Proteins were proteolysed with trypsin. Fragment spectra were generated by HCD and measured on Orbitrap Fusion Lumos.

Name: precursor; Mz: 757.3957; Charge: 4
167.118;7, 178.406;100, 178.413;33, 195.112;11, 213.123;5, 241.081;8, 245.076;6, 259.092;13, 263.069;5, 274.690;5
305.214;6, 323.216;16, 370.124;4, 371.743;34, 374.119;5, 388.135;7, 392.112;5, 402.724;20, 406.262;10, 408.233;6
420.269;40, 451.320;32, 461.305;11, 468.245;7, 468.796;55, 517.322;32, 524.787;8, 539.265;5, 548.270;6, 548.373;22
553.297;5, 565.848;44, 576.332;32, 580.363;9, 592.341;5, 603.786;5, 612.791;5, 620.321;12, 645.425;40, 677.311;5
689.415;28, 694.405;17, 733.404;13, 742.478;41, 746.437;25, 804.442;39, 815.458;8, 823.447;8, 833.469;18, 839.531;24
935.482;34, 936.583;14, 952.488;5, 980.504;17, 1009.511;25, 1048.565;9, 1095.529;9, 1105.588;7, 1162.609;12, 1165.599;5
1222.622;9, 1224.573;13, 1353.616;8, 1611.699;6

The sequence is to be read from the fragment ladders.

The precursor sits at m/z 757.3957 with charge 4+, so the neutral mass is 3025.554 Da.

y-ion series, C-terminus onward, starting at 19.018 (water plus a proton):
y1 451.320: +432.302 = K(+304.21)
y2 548.373: +97.053 = P
y3 645.425: +97.052 = P
y4 742.478: +97.053 = P
y5 839.531: +97.053 = P
y6 936.583: +97.052 = P
Final y -> MH+: 2089.98 = a gap that this step does not resolve

b ladder, starting at 1.007 for a proton, read from the N-terminus:
b ion 461.305: +460.298 = a gap (could be R, or G + V, after taking off the terminal +304.21, in either order)
b ion 576.332: +115.027 = D
b ion 689.415: +113.083 = L/I
b ion 746.437: +57.022 = G
b ion 833.469: +87.032 = S
b ion 980.504: +147.035 = M(+15.99)
b ion 1095.529: +115.025 = D
b ion 1224.573: +129.044 = E
b ion 1353.616: +129.043 = E
b ion 1611.699: +258.083 = a gap consistent with E + E

Joining the ladders at b 1611.699 and y 936.583: 479.29 = a gap that this step does not resolve

So far the sequence reads [460.298]DLGSM(+15.99)DEE[258.083][479.29]PPPPPK(+304.21), with masses in place of the unread parts. L stands for leucine or isoleucine, which have the same mass.

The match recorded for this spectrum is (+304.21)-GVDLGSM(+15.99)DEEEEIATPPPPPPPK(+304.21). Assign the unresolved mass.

Gap 460.298 -> (+304.21)-GV (460.297)
Gap 258.083 -> EE (258.085)
Gap 479.29 -> IATPP (479.274)
The peptide's calculated mass is 3025.545 Da.

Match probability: 99%
Identified fragments: 468.796 = y(6)²⁺; 565.848 = y(8)²⁺; 742.478 = y(4); 645.425 = y(3); 420.269 = y(5)²⁺; 371.743 = y(4)²⁺; 451.320 = y(1); 517.322 = y(7)²⁺; 576.332 = b(3); 689.415 = b(4); 746.437 = b(5); 839.531 = y(5); 548.373 = y(2); 833.469 = b(6); 980.504 = b(7); 323.216 = y(3)²⁺; 936.583 = y(6); 1224.573 = b(9); 259.092 = EE internal; 461.305 = b(2); 195.112 = PP internal; 1095.529 = b(8); 1353.616 = b(10); 241.081 = EE-H2O internal; 815.458 = b(6)-H2O; 388.135 = EEE internal; 167.118 = PP-CO internal; 245.076 = DE internal; 305.214 = tag ion; 1611.699 = b(12); 374.119 = DEE internal; 263.069 = M(+15.99)D internal; 274.690 = y(2)²⁺; 392.112 = M(+15.99)DE internal; 370.124 = EEE-H2O internal